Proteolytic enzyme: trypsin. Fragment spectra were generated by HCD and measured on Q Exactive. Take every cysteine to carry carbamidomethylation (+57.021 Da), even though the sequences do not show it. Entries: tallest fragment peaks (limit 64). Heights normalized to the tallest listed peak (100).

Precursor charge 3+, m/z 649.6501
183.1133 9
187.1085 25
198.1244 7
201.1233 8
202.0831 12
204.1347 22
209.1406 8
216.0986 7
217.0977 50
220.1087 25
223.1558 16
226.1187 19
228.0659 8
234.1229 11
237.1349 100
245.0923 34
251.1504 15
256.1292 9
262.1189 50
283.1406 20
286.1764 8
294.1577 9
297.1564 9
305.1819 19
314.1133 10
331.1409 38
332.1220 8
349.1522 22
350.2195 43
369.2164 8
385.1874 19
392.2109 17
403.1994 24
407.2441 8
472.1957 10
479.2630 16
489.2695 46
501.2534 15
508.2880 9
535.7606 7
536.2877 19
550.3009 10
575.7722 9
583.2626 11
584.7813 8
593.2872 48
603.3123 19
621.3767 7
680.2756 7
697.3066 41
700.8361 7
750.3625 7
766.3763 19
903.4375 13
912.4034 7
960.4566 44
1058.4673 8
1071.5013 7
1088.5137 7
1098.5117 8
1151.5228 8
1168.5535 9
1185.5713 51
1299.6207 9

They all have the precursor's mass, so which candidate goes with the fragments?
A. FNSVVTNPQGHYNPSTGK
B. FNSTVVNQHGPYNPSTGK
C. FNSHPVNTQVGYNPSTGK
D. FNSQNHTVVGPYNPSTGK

A
Looking at matched b and y ions, we get 16 for A, 11 for B, 9 for C and 8 for D.

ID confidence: firm, 99%
Interpreted peaks: 183.1133 = VT-H2O internal, 187.1085 = y2-NH3, 198.1244 = PQ-CO internal, 201.1233 = VT internal, 202.0831 = NS internal, 204.1347 = y2, 216.0986 = TN internal, 226.1187 = PQ internal, 234.1229 = a2, 245.0923 = b2-NH3, 262.1189 = b2, 283.1406 = PQG internal, 286.1764 = SVV internal, 305.1819 = y3, 331.1409 = b3-H2O, 332.1220 = b3-NH3, 349.1522 = b3, 392.2109 = y4, 472.1957 = GHYN internal, 489.2695 = y5, 535.7606 = y10-H2O^2, 583.2626 = PQGHY internal, 584.7813 = y11-NH3^2, 593.2872 = y11^2, 603.3123 = y6, 697.3066 = PQGHYN internal, 700.8361 = y13^2, 750.3625 = y14^2, 766.3763 = y7, 903.4375 = y8, 960.4566 = y9, 1071.5013 = y10-NH3, 1088.5137 = y10, 1168.5535 = y11-NH3, 1185.5713 = y11, 1299.6207 = y12